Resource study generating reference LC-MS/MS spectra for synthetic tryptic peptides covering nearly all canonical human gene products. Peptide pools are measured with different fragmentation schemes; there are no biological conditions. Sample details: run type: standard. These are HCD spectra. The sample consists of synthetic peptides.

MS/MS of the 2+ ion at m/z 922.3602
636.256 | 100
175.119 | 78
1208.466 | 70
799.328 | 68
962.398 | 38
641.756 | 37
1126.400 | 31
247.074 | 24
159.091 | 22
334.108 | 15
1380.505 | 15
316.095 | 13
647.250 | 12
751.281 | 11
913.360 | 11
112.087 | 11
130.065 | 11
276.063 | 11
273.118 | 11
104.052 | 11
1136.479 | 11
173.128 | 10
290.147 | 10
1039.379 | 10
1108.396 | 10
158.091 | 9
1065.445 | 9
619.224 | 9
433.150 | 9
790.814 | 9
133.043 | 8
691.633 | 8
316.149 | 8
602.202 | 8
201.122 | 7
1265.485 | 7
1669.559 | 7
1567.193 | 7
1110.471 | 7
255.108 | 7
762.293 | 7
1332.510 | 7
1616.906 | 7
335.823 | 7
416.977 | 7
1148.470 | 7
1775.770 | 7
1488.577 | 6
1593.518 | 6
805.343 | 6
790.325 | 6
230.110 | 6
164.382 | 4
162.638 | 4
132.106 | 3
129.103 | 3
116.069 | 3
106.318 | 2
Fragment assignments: 175.119 -> y1; 290.147 -> y2; 636.256 -> y4; 751.281 -> y5; 1039.379 -> y7; 1126.400 -> y8; 641.756 -> y9++; 799.328 -> y12++; 247.074 -> b2; 334.108 -> b3; 805.343 -> b7; 1208.466 -> b10; 158.091 -> y1-NH3; 273.118 -> y2-NH3; 433.150 -> y3-NH3; 619.224 -> y4-NH3; 1108.396 -> y8-H2O; 1265.485 -> y9-NH3; 1380.505 -> y10-NH3; 790.325 -> y12-H2O++; 790.814 -> y12-NH3++; 316.095 -> b3-H2O; 913.360 -> prec-H2O++; 173.128 -> int(SL-CO); 201.122 -> int(SL); 276.063 -> int(C[+57.0215]D); 316.149 -> int(DSL); 104.052 -> immonium M; 112.087 -> immonium R-NH3; 133.043 -> immonium C(cam); 159.091 -> immonium W
Leading candidate: MDSLDRSC[+57.0215]QDWC[+57.0215]DR - confident, 99%
Modifications: carbamidomethylation on C8 and carbamidomethylation on C12
Intensity explained: 76%
Bond coverage: 9 of 13